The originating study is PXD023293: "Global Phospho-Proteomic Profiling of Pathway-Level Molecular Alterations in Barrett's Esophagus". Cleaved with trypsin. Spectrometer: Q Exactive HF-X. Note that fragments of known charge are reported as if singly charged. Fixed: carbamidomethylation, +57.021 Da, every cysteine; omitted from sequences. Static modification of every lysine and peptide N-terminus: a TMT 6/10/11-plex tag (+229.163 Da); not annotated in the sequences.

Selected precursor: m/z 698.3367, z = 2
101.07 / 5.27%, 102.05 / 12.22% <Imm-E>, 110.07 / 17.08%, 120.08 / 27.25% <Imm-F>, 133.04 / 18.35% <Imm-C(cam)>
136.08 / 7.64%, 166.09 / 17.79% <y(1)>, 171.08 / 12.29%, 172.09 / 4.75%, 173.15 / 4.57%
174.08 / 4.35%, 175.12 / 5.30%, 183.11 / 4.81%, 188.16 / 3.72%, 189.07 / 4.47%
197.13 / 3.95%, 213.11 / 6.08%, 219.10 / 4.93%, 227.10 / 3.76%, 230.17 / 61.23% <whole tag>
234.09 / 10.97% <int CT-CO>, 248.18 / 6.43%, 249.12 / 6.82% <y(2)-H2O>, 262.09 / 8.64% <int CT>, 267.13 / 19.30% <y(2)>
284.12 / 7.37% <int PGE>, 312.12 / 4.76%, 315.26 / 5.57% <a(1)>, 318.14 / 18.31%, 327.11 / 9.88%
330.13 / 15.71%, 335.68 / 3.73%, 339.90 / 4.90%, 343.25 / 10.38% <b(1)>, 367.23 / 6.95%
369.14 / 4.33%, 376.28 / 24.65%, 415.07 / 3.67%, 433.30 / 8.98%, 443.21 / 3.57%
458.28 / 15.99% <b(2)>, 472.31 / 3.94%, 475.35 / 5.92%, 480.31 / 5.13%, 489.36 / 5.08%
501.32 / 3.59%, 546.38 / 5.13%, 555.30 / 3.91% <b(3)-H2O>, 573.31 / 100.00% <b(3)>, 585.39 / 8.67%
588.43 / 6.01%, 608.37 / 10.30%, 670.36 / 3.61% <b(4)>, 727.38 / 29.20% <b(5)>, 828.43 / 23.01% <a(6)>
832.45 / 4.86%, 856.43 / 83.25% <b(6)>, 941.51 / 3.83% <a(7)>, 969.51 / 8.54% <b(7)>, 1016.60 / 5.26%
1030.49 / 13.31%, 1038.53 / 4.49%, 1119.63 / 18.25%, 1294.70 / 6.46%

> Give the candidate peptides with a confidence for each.
LDDPGEICTF (almost certain, 99%)

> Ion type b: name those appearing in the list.
b1, b2, b3, b4, b5, b6 and b7.

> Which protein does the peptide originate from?
Mucin-6 (MUC6, Q6W4X9), residues 206 to 215.